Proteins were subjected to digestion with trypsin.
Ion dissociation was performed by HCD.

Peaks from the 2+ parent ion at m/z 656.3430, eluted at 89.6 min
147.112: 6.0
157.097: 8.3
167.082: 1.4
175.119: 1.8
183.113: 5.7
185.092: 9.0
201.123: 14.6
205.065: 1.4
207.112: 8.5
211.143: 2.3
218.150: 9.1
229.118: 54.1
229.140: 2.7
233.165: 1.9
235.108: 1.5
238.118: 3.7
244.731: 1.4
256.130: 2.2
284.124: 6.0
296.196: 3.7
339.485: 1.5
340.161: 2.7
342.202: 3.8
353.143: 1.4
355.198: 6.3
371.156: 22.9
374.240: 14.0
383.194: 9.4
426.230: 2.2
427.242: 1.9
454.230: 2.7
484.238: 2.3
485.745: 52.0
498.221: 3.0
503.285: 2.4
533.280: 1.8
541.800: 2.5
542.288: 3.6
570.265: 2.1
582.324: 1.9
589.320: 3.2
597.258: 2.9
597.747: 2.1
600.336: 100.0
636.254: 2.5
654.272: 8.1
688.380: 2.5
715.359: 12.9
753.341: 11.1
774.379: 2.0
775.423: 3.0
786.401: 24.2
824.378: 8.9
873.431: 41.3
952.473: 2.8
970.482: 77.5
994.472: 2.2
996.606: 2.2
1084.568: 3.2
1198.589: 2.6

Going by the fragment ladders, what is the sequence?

In neutral form, the 2+ precursor at m/z 656.3430 has a mass of 1310.671 Da.

Stepping through the y ions from the C-terminus, beginning from water plus a proton (19.018):
y1 147.112: +128.094 = K
y2 218.150: +71.038 = A
y(n) 374.240: +156.090 = a gap that may be R, or G + V (this step gives no order)
y(n) 503.285: +129.045 = E
y(n) 600.336: +97.051 = P
y(n) 715.359: +115.023 = D
y(n) 786.401: +71.042 = A
y(n) 873.431: +87.030 = S
y(n) 970.482: +97.051 = P
y(n) 1198.589: +228.107 = a gap that may be D + L/I, or E + V, or M + P (this step gives no order)
Beyond the last y ion, up to the whole peptide (MH+): 113.09 = L/I

Stepping through the b ions from the N-terminus, beginning from a proton (1.007):
b2 229.118: +228.111 = a gap that may be D + L/I, or E + V, or M + P (this step gives no order)
b3 342.202: +113.084 = L/I

Between the cleavages of b 229.118 and y 1198.589, by the precursor mass: 115.02 = D

Result: LDLPSADPE<gap 156.090>AK, incomplete where a mass is shown. L = Leu or Ile.

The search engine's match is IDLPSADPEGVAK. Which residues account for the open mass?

GV weighs 156.090, for the gap of 156.090.
Peptide mass: 1310.672 Da (calculated).

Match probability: 0.99
Identified fragments:
147.11  y1+
157.10  internal-GV
167.08  internal-PS-H2O
185.09  internal-PS
201.12  a2+
211.14  internal-LP
218.15  y2+
229.12  b2+
238.12  internal-PSA-H2O
256.13  internal-PSA
284.12  internal-ADP
342.20  b3+
371.16  internal-PSAD
374.24  y4+
383.19  internal-PEGV
454.23  internal-PEGVA
485.75  y10++
503.29  y5+
533.28  y11-H2O++
542.29  y11++
582.32  y6-H2O+
600.34  y6+
715.36  y7+
786.40  y8+
873.43  y9+
952.47  y10-H2O+
970.48  y10+
1198.59  y12+